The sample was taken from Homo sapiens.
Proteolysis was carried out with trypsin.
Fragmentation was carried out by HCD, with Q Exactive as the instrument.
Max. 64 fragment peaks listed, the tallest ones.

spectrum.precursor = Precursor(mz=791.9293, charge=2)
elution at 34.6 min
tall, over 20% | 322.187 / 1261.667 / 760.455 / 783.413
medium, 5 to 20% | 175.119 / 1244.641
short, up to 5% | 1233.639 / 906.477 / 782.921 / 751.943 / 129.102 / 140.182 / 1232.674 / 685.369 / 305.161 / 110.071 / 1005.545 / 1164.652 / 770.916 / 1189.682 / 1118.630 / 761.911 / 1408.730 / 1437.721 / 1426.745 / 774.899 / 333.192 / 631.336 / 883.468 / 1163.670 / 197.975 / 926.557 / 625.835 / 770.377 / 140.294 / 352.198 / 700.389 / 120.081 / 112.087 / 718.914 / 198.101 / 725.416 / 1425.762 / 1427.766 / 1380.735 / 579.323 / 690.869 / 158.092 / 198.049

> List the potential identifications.
1) KGFPNRILYGDFR - confident

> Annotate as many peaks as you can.
175.119 (y1), 322.187 (y2), 770.377 (y6), 883.468 (y7), 625.835 (y10^2), 333.192 (b3), 700.389 (b6), 926.557 (b8), 1261.667 (b11), 631.336 (b11^2), 1408.730 (b12), 158.092 (y1-17), 305.161 (y2-17), 1233.639 (y10-17), 1437.721 (y12-17), 1244.641 (b11-17), 1380.735 (a12), 782.921 (prec-18^2), 783.413 (prec-17^2), 112.087 (imm. R-17), 120.081 (imm. F)
Looks chimeric with: TLHNLVIQYAAQGR, charge 2, m/z 792.44; its peaks: 352.198 (b3), 579.323 (b5), 906.477 (y8), 1005.545 (y9), 1118.630 (y10), 1232.674 (y11)